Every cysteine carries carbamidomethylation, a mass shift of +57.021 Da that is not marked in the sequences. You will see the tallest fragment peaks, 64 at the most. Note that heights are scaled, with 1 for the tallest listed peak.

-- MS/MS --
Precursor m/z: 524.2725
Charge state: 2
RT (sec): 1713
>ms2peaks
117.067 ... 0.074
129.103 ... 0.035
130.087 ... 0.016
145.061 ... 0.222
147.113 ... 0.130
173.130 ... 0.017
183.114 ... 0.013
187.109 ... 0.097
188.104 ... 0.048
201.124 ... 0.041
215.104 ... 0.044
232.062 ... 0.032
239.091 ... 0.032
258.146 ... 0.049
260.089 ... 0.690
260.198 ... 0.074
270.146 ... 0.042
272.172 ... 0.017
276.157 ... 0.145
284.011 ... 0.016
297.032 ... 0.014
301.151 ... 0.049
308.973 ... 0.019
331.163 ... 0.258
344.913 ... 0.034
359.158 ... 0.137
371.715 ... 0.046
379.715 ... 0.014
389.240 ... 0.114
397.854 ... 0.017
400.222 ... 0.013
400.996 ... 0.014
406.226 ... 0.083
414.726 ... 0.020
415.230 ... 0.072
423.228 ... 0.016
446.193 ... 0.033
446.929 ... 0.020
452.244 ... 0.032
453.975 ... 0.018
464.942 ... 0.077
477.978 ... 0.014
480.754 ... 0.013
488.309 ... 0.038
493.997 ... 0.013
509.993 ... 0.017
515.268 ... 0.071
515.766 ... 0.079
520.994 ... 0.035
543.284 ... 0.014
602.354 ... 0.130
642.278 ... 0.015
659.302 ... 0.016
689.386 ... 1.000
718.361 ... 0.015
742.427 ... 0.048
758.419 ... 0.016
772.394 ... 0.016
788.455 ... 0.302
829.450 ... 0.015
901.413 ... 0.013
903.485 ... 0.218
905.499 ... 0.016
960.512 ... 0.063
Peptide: SGDVSNVIEK, 0.99
Modified residues: none
Formula: C43H74N12O18
Mass error: +5.8 ppm
Species: Homo sapiens
Neutral mass: 1046.530 Da
Order not shown by the fragments: none
Peak identities: 117.07 a2+, 129.10 y1-H2O+, 130.09 y1-NH3+, 145.06 b2+, 147.11 y1+, 187.11 internal VS, 215.10 internal DV, 258.15 y2-H2O+, 260.09 b3+, 276.16 y2+, 301.15 internal VSN, 331.16 a4+, 359.16 b4+, 389.24 y3+, 400.22 internal VSNV, 446.19 b5+, 452.24 y8++, 480.75 y9++, 488.31 y4+, 515.27 prec-H2O++, 515.77 prec-H2O++ M+1, 602.35 y5+, 642.28 b7-NH3+, 659.30 b7+, 689.39 y6+, 772.39 b8+, 788.46 y7+, 903.49 y8+, 960.51 y9+

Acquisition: Sample origin: Homo sapiens. How were the ions fragmented? By HCD.